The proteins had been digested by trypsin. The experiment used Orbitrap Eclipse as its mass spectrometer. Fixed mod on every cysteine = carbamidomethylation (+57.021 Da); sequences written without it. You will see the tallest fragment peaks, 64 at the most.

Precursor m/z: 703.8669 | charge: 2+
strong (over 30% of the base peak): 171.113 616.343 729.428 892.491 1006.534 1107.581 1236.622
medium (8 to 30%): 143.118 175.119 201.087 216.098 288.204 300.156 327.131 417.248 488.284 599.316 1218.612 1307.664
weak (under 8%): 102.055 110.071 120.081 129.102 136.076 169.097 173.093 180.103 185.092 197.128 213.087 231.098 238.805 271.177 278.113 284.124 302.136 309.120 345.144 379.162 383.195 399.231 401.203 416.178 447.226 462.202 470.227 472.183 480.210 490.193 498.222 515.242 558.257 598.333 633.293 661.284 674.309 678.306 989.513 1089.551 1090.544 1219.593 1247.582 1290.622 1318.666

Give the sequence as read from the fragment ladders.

With m/z 703.8669 and charge 2+, the precursor has a neutral mass of 1405.719 Da.

Reading from the C-terminal end, the y series starts at water plus a proton (19.018):
y1 175.119: +156.101 = R
y2 288.204: +113.085 = L/I
y3 417.248: +129.044 = E
y4 488.284: +71.036 = A
y5 616.343: +128.059 = Q
y6 729.428: +113.085 = L/I
y7 892.491: +163.063 = Y
y8 1006.534: +114.043 = N
y9 1107.581: +101.047 = T
y10 1236.622: +129.041 = E
y11 1307.664: +71.042 = A
Delta (MH+ - last y): 99.06 = V

b series from the N-terminal end, starting value H+ (1.007):
b2 171.113: +170.106 = a gap (could be A + V, or G + L/I, in either order)
b3 300.156: +129.043 = E
b4 401.203: +101.047 = T
b5 515.242: +114.039 = N
b6 678.306: +163.064 = Y

Peptide: VAETNYIQAELR | calculated mass: 1405.720 Da. The masses do not tell L from I, so that choice is not read from the ladders.

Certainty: 0.99
Matched peaks: 102.055 imm E | 136.076 imm Y | 143.118 a2 | 171.113 b2 | 173.093 AE-CO internal | 175.119 y1 | 201.087 AE internal | 213.087 ET-H2O internal | 216.098 TN internal | 231.098 ET internal | 271.177 y2-NH3 | 278.113 NY internal | 284.124 AET-H2O internal | 288.204 y2 | 300.156 b3 | 302.136 AET internal | 327.131 ETN-H2O internal | 345.144 ETN internal | 379.162 TNY internal | 383.195 b4-H2O | 401.203 b4 | 416.178 AETN internal | 417.248 y3 | 488.284 y4 | 498.222 b5-NH3 | 515.242 b5 | 598.333 y5-H2O | 599.316 y5-NH3 | 616.343 y5 | 661.284 b6-NH3 | 678.306 b6 | 729.428 y6 | 892.491 y7 | 989.513 y8-NH3 | 1006.534 y8 | 1107.581 y9 | 1218.612 y10-H2O | 1219.593 y10-NH3 | 1236.622 y10 | 1307.664 y11